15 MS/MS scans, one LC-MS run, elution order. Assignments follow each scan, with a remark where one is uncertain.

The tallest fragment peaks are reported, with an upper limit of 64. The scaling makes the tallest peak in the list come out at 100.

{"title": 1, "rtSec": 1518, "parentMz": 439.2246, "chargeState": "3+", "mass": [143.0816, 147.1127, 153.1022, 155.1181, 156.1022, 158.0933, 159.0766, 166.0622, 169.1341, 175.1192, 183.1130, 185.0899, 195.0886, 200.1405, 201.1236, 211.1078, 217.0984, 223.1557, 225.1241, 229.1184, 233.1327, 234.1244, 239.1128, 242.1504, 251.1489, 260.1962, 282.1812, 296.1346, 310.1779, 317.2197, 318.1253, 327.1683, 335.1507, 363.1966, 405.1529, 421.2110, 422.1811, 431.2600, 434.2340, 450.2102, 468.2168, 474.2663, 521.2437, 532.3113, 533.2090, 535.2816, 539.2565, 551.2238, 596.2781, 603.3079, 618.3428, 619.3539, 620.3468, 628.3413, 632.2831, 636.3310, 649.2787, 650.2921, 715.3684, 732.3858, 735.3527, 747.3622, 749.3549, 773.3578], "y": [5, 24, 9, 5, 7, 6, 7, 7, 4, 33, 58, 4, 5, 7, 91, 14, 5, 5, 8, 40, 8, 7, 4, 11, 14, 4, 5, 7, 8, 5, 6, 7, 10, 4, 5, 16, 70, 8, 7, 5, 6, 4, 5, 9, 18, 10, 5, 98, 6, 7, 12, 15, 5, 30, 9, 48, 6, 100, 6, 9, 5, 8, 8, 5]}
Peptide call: TGHTAAGTSTNGLK
ID confidence: 90%
PTMs: none
Backbone bonds with an ion: 11 of 13
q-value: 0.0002
Source protein: N(4)-(Beta-N-acetylglucosaminyl)-L-asparaginase (Aga, P30919)
Residues: 214-227
Neutral mass: 1314.652 Da
Stretches of unproven order: T1-G2, T4-A5
Fragment assignments:
147.11: y1+
159.08: b2+
260.20: y2+
296.13: b3+
310.18: y6++
317.22: y3+
431.26: y4+
450.21: b5-H2O+
468.22: b5+
521.24: b6-H2O+
532.31: y5+
539.26: b6+
596.28: b7+
Another precursor seems to contribute: LQTTATSR/2 at m/z 439.24, with y1+ 175.12, b2+ 242.15, y3+ 363.20, y4+ 434.23, y5+ 535.28, y6+ 636.33

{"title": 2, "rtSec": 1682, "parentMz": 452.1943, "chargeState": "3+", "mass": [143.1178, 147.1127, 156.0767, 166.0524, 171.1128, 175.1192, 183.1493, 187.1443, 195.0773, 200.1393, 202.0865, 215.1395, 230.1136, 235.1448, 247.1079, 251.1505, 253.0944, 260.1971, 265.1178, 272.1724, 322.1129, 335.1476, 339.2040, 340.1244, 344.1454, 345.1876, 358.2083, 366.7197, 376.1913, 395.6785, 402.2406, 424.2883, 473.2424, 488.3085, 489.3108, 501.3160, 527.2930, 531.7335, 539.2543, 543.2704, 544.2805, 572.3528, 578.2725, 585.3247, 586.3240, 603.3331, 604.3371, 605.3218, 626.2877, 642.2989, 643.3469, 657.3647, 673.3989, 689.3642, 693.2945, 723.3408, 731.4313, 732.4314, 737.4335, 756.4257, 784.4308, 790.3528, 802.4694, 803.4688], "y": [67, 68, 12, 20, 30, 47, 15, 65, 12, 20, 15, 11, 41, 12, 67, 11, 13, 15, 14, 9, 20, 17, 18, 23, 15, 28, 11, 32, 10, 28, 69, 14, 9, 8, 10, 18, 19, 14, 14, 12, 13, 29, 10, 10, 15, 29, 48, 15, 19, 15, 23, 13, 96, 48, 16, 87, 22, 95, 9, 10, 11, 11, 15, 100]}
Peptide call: EYSDHPSGGSYR
ID confidence: 90%
PTMs: none
Backbone bonds with an ion: 5 of 11
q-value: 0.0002
Neutral mass: 1353.561 Da
Stretches of unproven order: E1-Y2, S3-H5, G8-Y11
Fragment assignments:
175.12: y1+
265.12: a2+
531.73: y10++
539.25: y5+
626.29: y6+
723.34: y7+
Another precursor seems to contribute: VAKDEVIK/2 at m/z 451.27, with y1+ 147.11, b2+ 171.11, y2+ 260.20, y4+ 488.31, y5+ 603.33, y6+ 731.43, y7+ 802.47

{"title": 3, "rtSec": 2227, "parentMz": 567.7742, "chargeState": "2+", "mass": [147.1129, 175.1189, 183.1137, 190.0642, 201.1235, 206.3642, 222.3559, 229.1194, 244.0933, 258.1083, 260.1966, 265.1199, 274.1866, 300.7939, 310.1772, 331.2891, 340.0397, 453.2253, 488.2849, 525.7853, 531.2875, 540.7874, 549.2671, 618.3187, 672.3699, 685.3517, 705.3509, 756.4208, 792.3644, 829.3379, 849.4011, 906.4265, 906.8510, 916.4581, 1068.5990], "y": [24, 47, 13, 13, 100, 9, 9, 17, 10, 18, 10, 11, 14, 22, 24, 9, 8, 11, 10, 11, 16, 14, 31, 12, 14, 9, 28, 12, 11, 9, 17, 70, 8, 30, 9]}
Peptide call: DLGGSSSGAEVR
ID confidence: 99%
PTMs: none
Backbone bonds with an ion: 7 of 11
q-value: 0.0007
Neutral mass: 1133.534 Da
Stretches of unproven order: D1-L2, G4-S5, G8-E10
Fragment assignments:
175.12: y1+
201.12: a2+
229.12: b2+
258.11: int. GAE
274.19: y2+
531.29: y5+
618.32: y6+
705.35: y7+
849.40: y9+
906.43: y10+

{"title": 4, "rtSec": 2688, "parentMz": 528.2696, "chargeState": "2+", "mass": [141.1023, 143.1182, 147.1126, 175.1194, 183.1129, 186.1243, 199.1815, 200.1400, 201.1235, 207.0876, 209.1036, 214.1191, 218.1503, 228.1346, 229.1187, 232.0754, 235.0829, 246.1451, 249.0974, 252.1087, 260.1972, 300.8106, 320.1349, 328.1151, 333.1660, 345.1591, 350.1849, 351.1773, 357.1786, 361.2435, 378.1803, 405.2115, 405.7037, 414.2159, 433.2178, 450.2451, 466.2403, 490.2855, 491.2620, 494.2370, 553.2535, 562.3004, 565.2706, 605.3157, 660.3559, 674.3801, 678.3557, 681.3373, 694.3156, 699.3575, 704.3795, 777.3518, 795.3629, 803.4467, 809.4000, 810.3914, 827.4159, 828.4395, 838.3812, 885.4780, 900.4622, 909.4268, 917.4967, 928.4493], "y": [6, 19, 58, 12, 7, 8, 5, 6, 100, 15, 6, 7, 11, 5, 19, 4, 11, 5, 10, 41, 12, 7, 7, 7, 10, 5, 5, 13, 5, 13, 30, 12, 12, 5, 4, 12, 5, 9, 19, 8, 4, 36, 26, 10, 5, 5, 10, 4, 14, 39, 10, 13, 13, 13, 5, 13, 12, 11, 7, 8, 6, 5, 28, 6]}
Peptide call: DIQHAIC(cam)AK
ID confidence: 99%
PTMs: carbamidomethylation on C7
Backbone bonds with an ion: 7 of 8
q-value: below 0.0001
Source protein: Estradiol 17-beta-dehydrogenase 2 (Hsd17b2, Q62730)
Residues: 325-333
Neutral mass: 1054.525 Da
Stretches of unproven order: D1-I2
Fragment assignments:
147.11: y1+
200.14: y2-H2O+
201.12: a2+
209.10: int. HA
218.15: y2+
229.12: b2+
232.08: int. C(cam)A
345.16: int. AIC(cam)
350.18: y6++
357.18: b3+
378.18: y3+
405.70: y7-NH3++
414.22: y7++
466.24: a4+
491.26: y4+
494.24: b4+
562.30: y5+
565.27: b5+
660.36: b6-H2O+
678.36: b6+
699.36: y6+
810.39: y7-NH3+
827.42: y7+
838.38: b7+
909.43: b8+
Another precursor seems to contribute: HNVVDETLK/2 at m/z 527.78, with b2+ 252.11, y2+ 260.20, b3+ 351.18, y3+ 361.24, b4+ 450.25, y4+ 490.29, y5+ 605.32, b6+ 694.32, y6+ 704.38, b7+ 795.36, y7+ 803.45, y8+ 917.50

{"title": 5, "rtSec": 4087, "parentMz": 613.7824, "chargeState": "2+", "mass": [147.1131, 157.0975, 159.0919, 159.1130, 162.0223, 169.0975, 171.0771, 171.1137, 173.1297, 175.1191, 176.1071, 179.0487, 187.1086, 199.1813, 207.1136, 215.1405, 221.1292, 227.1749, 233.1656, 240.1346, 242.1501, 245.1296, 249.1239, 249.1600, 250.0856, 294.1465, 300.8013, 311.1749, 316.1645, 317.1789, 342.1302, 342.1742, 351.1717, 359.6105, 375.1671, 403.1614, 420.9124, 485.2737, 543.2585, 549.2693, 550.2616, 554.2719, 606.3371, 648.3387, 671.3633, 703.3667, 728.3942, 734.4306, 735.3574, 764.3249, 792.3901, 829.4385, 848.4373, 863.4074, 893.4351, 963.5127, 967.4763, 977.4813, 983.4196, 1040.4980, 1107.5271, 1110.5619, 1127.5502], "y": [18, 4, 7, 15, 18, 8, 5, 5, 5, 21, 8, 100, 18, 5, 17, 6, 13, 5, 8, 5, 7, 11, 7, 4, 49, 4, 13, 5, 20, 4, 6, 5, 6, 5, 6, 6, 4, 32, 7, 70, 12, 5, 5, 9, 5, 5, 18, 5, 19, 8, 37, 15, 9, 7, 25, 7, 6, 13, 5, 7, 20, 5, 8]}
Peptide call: KLMM(ox)SQLEAC(cam)
ID confidence: 45%
Also possible: KLM(ox)MSQLEAC(cam) - 40%
Source protein: Mitochondrial ornithine transporter 1 (Slc25a15, A0A0G2K309)
Residues: 292-301
Neutral mass: 1225.550 Da
Fragment assignments, assuming the first:
179.05: y1+
250.09: y2+
735.36: b6+
848.44: b7+
977.48: b8+
Another precursor seems to contribute: VSFTGSVPTGM(ox)K/2 at m/z 613.81, with y1+ 147.11, b2+ 187.11, y2+ 294.15, y3+ 351.17, y5+ 549.27, y6+ 648.34, y8+ 792.39, y9+ 893.44

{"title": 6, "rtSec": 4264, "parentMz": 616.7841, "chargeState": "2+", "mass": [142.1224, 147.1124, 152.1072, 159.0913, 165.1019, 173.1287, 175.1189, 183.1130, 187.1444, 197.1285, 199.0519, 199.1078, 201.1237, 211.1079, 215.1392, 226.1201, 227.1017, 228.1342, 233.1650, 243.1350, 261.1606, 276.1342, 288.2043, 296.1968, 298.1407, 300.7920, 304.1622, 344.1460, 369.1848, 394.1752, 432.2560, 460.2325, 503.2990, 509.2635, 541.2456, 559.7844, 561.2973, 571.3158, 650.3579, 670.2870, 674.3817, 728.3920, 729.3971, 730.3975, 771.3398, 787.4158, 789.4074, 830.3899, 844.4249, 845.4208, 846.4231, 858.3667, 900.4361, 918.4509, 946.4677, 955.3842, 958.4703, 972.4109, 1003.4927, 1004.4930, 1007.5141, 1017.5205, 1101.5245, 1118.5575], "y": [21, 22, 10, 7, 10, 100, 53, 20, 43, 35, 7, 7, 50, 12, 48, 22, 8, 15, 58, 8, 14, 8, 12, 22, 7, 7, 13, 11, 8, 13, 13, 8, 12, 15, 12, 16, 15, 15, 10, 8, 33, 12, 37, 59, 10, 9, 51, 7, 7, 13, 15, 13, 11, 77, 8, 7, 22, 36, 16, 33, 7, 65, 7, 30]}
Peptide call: FLNSTEFC(cam)SK
ID confidence: 90%
PTMs: carbamidomethylation on C8
Backbone bonds with an ion: 7 of 9
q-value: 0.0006
Source protein: Progestin and adipoQ receptor family member 9 (Paqr9, A0ABK0LBD5)
Residues: 363-372
Neutral mass: 1231.554 Da
Stretches of unproven order: F1-L2, C8-S9
Fragment assignments:
147.11: y1+
233.17: a2+
261.16: b2+
394.18: y3+
541.25: y4+
670.29: y5+
771.34: y6+
858.37: y7+
955.38: y8-NH3+
972.41: y8+

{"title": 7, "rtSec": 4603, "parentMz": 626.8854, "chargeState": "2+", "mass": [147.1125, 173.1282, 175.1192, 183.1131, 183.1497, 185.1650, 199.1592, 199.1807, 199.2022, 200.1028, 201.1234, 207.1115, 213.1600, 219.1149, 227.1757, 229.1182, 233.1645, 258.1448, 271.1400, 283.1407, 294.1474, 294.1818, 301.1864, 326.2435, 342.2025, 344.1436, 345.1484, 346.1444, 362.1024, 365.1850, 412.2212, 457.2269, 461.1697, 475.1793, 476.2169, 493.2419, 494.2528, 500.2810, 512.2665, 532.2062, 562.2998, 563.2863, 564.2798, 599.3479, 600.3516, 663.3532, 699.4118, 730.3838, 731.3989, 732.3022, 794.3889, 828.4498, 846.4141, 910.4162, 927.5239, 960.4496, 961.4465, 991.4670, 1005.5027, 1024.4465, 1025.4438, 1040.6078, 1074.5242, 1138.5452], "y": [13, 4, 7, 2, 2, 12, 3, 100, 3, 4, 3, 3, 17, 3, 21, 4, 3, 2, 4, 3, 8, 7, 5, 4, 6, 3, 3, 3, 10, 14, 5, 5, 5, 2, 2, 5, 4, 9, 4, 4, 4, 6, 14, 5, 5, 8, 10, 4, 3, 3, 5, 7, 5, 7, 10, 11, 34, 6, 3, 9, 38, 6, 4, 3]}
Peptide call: VLIVEPEGIKR
ID confidence: 90%
PTMs: none
Backbone bonds with an ion: 5 of 10
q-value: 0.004
Source protein: C3 and PZP-like, alpha-2-macroglobulin domain containing 8 (Mug6, A0A8I6AG69)
Residues: 906-916
Neutral mass: 1251.756 Da
Stretches of unproven order: V1-L2, P6-K10
Fragment assignments:
175.12: y1+
185.17: a2+
213.16: b2+
326.24: b3+
699.41: y6+
828.45: y7+
927.52: y8+
1040.61: y9+
Another precursor seems to contribute: LIDDMVAQAM(ox)K/2 at m/z 625.81, with y1+ 147.11, b2+ 227.18, y2+ 294.15, b3+ 342.20, y3+ 365.19, b4+ 457.23, y4+ 493.24, y5+ 564.28, y7+ 794.39, y9+ 1024.45

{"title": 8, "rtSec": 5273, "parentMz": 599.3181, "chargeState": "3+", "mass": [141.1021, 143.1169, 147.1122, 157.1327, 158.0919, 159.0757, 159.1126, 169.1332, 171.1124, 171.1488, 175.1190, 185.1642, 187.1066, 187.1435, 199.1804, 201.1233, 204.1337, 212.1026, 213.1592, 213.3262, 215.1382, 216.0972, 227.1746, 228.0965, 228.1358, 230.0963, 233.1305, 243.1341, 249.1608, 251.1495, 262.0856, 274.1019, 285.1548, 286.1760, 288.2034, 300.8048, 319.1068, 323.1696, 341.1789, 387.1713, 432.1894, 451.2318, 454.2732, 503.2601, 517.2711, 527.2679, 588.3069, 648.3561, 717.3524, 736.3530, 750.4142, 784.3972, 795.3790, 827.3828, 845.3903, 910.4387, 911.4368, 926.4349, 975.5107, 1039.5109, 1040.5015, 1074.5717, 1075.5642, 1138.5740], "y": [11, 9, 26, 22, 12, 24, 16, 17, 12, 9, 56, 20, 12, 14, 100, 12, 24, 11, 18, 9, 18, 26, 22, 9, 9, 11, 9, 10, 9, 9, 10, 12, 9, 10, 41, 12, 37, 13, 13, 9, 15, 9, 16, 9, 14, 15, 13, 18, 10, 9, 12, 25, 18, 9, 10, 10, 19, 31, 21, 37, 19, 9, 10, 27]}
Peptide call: LLGNM(ox)IVIMM(ox)GHHLGK
ID confidence: 95%
PTMs: oxidation on M5 and oxidation on M10
Backbone bonds with an ion: 10 of 15
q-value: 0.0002
Neutral mass: 1794.932 Da
Stretches of unproven order: G3-I6, G11-H12
Fragment assignments:
147.11: y1+
159.11: y3++
187.11: y2-NH3+
199.18: a2+
204.13: y2+
227.17: b2+
285.15: int. LGN
319.11: int. GNM(ox)
432.19: int. LGNM(ox)
454.27: y4+
527.27: b5-H2O+
648.36: y6+
795.38: y7+
926.43: y8+
975.51: y9-CH4SO+
1039.51: y9+
1138.57: y10+

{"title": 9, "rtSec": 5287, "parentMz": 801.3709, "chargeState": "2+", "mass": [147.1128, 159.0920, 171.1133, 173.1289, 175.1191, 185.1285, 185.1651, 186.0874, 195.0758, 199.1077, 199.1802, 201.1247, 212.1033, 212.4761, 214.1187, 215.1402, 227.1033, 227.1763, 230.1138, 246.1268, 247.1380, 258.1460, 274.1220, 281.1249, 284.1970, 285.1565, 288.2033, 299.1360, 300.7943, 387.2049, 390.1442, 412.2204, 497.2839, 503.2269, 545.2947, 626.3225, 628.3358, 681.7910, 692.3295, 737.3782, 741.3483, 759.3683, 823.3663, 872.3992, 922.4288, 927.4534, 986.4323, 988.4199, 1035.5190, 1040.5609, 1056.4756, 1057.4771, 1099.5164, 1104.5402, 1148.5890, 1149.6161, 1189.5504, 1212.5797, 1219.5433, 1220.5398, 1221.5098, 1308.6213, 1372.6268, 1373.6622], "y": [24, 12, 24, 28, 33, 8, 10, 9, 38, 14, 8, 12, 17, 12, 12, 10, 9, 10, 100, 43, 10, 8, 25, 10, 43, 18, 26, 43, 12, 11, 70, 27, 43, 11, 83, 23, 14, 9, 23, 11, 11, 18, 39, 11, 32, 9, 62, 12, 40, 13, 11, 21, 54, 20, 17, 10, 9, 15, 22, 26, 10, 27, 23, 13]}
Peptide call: TQC(cam)ILYMM(ox)PETAK
ID confidence: 98%
PTMs: carbamidomethylation on C3 and oxidation on M8
Backbone bonds with an ion: 8 of 12
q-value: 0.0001
Source protein: Glycine N-acyltransferase-like protein (Glyatl1, B1H250)
Residues: 128-140
Neutral mass: 1600.727 Da
Stretches of unproven order: T1-Q2, P9-A12
Fragment assignments:
147.11: y1+
201.12: y2-NH3+
212.10: b2-H2O+
230.11: b2+
387.20: int. C(cam)IL
390.14: b3+
503.23: b4+
545.29: y5+
692.33: y6+
759.37: y7-CH4SO+
823.37: y7+
922.43: y8-CH4SO+
986.43: y8+
1035.52: y9-CH4SO+
1099.52: y9+
1219.54: b10-CH4SO+
1220.54: b10-CH4SO+ isotope
1372.63: y11+

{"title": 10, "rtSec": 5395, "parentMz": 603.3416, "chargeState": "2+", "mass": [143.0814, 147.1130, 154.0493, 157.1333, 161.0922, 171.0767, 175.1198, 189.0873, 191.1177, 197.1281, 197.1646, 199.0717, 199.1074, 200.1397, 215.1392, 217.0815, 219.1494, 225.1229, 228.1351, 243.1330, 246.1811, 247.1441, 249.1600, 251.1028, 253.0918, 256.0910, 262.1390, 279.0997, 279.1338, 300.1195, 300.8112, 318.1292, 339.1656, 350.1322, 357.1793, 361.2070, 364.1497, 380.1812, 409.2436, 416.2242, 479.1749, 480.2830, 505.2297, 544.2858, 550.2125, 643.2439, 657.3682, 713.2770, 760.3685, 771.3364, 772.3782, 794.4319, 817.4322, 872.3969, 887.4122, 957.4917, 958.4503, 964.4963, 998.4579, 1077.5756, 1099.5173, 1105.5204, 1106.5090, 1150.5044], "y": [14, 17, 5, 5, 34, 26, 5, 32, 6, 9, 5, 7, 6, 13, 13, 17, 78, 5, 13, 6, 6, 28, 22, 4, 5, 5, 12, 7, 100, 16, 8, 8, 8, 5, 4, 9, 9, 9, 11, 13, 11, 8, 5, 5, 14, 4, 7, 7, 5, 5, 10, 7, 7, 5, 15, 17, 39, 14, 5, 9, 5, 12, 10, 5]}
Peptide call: KLFDELVVDK
ID confidence: 90%
PTMs: none
Backbone bonds with an ion: 6 of 9
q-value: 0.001
Neutral mass: 1204.669 Da
Stretches of unproven order: D4-V7
Fragment assignments:
147.11: y1+
262.14: y2+
361.21: y3+
817.43: y7+
964.50: y8+
1077.58: y9+

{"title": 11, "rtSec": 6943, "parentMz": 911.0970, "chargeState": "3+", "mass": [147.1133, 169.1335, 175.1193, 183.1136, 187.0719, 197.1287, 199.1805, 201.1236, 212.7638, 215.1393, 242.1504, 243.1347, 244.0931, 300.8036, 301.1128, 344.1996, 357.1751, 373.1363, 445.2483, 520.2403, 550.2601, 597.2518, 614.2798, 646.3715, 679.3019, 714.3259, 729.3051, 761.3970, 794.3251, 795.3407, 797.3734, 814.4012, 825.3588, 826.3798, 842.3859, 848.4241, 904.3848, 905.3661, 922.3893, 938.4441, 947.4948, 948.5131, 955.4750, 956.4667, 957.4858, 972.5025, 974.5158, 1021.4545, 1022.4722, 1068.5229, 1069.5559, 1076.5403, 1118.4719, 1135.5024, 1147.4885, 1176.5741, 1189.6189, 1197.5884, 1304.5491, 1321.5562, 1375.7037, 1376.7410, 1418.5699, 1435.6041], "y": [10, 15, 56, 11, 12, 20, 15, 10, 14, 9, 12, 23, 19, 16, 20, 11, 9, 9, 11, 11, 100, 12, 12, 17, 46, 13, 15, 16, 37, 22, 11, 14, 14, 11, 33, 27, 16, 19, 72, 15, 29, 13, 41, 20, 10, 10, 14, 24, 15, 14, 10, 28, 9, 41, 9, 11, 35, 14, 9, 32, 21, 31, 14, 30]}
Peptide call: AGLENEDIIIEVNGENVQDEPYDR
ID confidence: 99%
PTMs: none
Backbone bonds with an ion: 15 of 23
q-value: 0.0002
Source protein: Na(+)/H(+) exchange regulatory cofactor NHE-RF3 (Pdzk1, Q9JJ40)
Residues: 415-438
Neutral mass: 2730.269 Da
Stretches of unproven order: A1-L3, E4-E6, I10-E11, G14-E15, P21-D23
Fragment assignments:
175.12: y1+
187.07: int. GE
215.14: int. LE-CO
242.15: b3+
243.13: int. LE
244.09: int. EN
301.11: int. NGE
357.18: int. LEN
373.14: int. ENE
550.26: y4+
597.25: b6-NH3+
614.28: b6+
679.30: y5+
729.31: b7+
794.33: y6+
825.36: b8-NH3+
842.39: b8+
904.38: y7-H2O+
905.37: y7-NH3+
922.39: y7+
938.44: b9-NH3+
955.48: b9+
1021.45: y8+
1118.47: y9-NH3+
1135.50: y9+
1197.59: b11+
1304.55: y11-NH3+
1321.56: y11+
1418.57: y12-NH3+
1435.60: y12+

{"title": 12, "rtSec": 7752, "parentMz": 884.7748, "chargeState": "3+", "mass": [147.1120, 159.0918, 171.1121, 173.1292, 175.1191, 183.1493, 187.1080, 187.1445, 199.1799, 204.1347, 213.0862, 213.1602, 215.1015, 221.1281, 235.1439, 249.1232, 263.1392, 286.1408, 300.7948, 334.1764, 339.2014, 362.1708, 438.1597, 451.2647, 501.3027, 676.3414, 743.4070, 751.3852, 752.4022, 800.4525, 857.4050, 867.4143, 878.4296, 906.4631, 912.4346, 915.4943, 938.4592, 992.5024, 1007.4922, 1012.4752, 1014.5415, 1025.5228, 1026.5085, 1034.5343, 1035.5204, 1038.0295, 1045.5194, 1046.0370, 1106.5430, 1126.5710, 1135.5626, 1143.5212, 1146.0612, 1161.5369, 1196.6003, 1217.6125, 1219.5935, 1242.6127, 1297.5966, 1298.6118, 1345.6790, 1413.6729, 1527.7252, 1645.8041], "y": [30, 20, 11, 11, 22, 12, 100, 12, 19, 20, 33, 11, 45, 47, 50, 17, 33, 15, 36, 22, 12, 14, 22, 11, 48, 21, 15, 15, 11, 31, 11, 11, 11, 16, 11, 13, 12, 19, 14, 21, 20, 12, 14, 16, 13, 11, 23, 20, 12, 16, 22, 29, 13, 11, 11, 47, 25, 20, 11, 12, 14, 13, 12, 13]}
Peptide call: DVFSEAQVLHNGLVMEMNHPTVGK
ID confidence: 90%
PTMs: none
Backbone bonds with an ion: 12 of 23
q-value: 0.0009
Source protein: Succinyl-CoA:glutarate CoA-transferase (Sugct, Q68FU4)
Residues: 355-378
Neutral mass: 2651.303 Da
Stretches of unproven order: D1-V2, S4-E5, A6-H10, N11-G12, E16-M17, N18-H19, P20-V22
Fragment assignments:
147.11: y1+
187.11: a2+
204.13: y2+
215.10: b2+
334.18: a3+
362.17: b3+
501.30: y5+
752.40: y7+
1012.48: y9+
1038.03: y19++
1126.57: b10+
1143.52: y10+
1146.06: y21++
1219.59: y22++
1242.61: y11+
1297.60: b12+
1645.80: y15-H2O+

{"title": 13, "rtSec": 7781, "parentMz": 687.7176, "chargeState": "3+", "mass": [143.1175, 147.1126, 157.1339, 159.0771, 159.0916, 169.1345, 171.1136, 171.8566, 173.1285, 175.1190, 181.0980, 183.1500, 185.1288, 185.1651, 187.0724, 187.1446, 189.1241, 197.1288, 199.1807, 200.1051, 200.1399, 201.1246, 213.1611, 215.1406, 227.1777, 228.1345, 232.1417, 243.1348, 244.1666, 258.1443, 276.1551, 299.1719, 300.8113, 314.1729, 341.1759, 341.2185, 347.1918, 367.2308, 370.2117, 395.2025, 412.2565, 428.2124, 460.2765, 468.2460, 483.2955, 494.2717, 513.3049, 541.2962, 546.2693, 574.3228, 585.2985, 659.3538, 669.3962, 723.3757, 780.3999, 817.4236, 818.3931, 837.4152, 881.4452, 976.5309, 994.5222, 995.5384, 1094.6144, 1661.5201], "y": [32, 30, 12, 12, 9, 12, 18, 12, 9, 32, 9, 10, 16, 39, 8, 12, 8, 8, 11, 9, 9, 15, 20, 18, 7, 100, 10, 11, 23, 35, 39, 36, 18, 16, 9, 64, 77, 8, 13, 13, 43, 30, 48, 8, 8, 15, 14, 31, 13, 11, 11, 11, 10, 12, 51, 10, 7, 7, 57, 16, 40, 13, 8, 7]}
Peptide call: GLQALSSPTLVLTGTQVYGR
ID confidence: 99%
PTMs: none
Backbone bonds with an ion: 12 of 19
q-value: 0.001
Neutral mass: 2060.131 Da
Stretches of unproven order: G1-L2, S6-V11, T15-Q16
Fragment assignments:
143.12: a2+
171.11: b2+
175.12: y1+
232.14: y2+
299.17: b3+
370.21: b4+
395.20: y3+
483.30: b5+
494.27: y4+
723.38: y6+
780.40: y7+
881.45: y8+
976.53: y9-H2O+
994.52: y9+

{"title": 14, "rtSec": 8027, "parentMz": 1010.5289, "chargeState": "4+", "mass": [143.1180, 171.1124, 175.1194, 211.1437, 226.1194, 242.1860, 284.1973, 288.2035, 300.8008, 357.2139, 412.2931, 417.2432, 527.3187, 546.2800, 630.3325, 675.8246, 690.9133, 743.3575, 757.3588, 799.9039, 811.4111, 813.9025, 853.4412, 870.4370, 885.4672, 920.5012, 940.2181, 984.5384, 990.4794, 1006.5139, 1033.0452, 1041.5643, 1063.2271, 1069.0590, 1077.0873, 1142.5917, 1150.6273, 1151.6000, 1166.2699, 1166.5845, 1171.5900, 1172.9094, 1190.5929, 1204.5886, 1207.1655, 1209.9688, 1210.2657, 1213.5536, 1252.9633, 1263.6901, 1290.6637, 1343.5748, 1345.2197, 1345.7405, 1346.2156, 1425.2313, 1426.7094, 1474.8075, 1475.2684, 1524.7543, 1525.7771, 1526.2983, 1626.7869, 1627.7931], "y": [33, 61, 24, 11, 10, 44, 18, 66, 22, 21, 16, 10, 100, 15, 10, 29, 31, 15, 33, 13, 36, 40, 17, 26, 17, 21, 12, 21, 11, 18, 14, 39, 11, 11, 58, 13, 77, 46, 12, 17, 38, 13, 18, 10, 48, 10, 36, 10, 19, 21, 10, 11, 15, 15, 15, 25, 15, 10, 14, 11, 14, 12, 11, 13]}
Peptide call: AVLKDPNDHTVC(cam)YLLFANQSEKDILLRPELEELR
ID confidence: 99%
PTMs: carbamidomethylation on C12
Backbone bonds with an ion: 21 of 33
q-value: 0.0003
Source protein: NADH-cytochrome b5 reductase 3 (Cyb5r3, P20070)
Residues: 193-226
Neutral mass: 4038.086 Da
Stretches of unproven order: A1-V2, P6-D8, H9-T10, A17-N18, S20-D23, P28-L30
Fragment assignments:
143.12: a2+
171.11: b2+
175.12: y1+
242.19: int. LK
284.20: b3+
288.20: y2+
357.21: int. LKD
412.29: b4+
417.24: y3+
527.32: b5+
546.28: y4+
675.82: b12++
690.91: y11++
757.36: b13++
813.90: b14++
853.44: b8+
870.44: b15++
885.47: y7+
920.50: y15++
984.54: y16++
1033.05: y17-NH3++
1041.56: y8+
1077.09: y18++
1150.63: y19++
1171.59: y29+++
1190.59: b11+
1207.17: y20++
1263.69: y21++
1345.22: y22++
1425.23: y23++
1474.81: y24++
1626.79: b14+
1627.79: b14+ isotope

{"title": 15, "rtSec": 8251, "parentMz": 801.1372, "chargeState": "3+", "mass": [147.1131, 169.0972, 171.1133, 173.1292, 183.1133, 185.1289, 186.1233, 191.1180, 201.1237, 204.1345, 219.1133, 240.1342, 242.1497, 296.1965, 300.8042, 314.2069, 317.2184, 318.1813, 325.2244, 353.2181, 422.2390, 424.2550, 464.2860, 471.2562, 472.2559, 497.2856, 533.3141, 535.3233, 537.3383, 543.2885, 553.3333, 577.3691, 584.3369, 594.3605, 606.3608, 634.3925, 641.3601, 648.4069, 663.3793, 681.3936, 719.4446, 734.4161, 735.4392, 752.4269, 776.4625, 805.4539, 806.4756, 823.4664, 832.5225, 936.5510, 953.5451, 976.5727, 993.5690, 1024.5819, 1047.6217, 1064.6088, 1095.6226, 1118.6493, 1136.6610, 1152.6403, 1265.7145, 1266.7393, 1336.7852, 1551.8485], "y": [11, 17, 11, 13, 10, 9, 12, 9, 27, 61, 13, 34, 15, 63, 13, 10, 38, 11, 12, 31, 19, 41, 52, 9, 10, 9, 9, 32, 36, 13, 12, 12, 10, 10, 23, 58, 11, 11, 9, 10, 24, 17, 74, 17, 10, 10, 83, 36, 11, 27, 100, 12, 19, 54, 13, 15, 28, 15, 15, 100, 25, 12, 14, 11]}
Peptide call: LSIPAALALGSAALGAAFATGLFLGK
ID confidence: 99%
PTMs: none
Backbone bonds with an ion: 17 of 25
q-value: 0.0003
Neutral mass: 2400.390 Da
Stretches of unproven order: L1-S2, P4-A6, L7-L9, G10-A13
Fragment assignments:
147.11: y1+
169.10: int. PA
171.11: int. LG
173.13: a2+
183.11: b2-H2O+
185.13: int. AL
186.12: y2-H2O+
191.12: int. AF-CO
201.12: b2+
204.13: y2+
219.11: int. AF
240.13: int. PAA
242.15: int. ALG
296.20: b3-H2O+
314.21: b3+
317.22: y3+
318.18: int. GLF
353.22: int. IPAA
424.26: int. PAALA
464.29: y4+
535.32: b6-H2O+
537.34: int. PAALAL
553.33: b6+
577.37: y5+
634.39: y6+
648.41: b7-H2O+
719.44: b8-H2O+
735.44: y7+
806.48: y8+
832.52: b9-H2O+
953.55: y9+
976.57: b11-H2O+
1024.58: y10+
1047.62: b12-H2O+
1095.62: y11+
1118.65: b13-H2O+
1136.66: b13+
1152.64: y12+
1265.71: y13+
1551.85: y17+

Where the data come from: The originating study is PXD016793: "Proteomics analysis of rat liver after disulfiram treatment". The sample under study is from Rattus norvegicus. Conditions of this sample: strain: Sprague-Dawley; material: liver; treatment: disulfiram; dose: 100 mg/kg body weight; medium: standard diet; time: 12 weeks. Cleaved with trypsin. Acquired on Q Exactive with HCD.